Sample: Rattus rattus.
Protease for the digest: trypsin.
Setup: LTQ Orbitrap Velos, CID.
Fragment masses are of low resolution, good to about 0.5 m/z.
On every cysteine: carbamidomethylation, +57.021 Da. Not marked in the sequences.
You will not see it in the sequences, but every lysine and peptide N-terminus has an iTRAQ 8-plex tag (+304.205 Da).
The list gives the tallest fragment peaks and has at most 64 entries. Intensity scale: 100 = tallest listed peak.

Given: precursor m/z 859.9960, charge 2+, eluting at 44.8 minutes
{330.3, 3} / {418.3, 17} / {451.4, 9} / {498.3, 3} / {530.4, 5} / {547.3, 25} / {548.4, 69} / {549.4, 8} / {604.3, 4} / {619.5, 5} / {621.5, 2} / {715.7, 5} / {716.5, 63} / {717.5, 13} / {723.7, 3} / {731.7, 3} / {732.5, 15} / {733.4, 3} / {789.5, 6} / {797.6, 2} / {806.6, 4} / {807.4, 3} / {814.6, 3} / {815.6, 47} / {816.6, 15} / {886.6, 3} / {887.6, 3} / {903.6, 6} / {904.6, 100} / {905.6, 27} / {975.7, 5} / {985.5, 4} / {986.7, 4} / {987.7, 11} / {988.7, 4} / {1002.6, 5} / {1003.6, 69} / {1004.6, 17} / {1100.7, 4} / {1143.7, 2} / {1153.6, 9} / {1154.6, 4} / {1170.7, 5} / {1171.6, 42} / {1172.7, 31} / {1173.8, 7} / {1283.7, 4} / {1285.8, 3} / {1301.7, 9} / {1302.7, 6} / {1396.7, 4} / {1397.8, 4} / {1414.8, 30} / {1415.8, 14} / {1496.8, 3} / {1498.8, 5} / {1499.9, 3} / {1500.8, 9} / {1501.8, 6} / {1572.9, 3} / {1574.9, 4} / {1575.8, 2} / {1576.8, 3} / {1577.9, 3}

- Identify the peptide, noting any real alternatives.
  LEGQGDVPAPK
Confidence in the match: 99%

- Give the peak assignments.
  b1 (418.3); y1 (451.4); b2 (547.3); y2 (548.4); y2+i (549.4); b3 (604.3); y3 (619.5); y4 (716.5); y4+i (717.5); b4 (732.5); b4+i (733.4); b5 (789.5); y5-H2O (797.6); y5 (815.6); y5+i (816.6); b6-H2O (886.6); b6 (904.6); b6+i (905.6); a7 (975.7); b7-H2O (985.5); b7-NH3 (986.7); y7 (987.7); y7+i (988.7); b7 (1003.6); b7+i (1004.6); b8 (1100.7); a9 (1143.7); b9-H2O (1153.6); b9 (1171.6); y9 (1172.7); y9+i (1173.8); y10-H2O (1283.7); y10 (1301.7); y10+i (1302.7)

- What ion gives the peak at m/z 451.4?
  m/z 451.4 represents y1, namely the last residue (K), charge 1+.